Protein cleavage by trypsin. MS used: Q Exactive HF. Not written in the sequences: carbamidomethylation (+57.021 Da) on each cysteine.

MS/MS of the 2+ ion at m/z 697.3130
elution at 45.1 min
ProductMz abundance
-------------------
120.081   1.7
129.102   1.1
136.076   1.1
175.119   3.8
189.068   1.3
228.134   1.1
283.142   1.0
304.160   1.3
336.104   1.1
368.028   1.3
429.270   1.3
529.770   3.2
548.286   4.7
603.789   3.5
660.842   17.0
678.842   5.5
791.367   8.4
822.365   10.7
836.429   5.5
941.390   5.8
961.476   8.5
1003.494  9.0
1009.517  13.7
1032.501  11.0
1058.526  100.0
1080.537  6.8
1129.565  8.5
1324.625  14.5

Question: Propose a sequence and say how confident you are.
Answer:
1. GMM[Oxidation]PGIQDMLER - 85%

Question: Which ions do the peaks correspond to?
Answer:
175.119 → y1
189.068 → b2
304.160 → y2
336.104 → b3
529.770 → y9^2
548.286 → y4
791.367 → y6
961.476 → y8
1058.526 → y9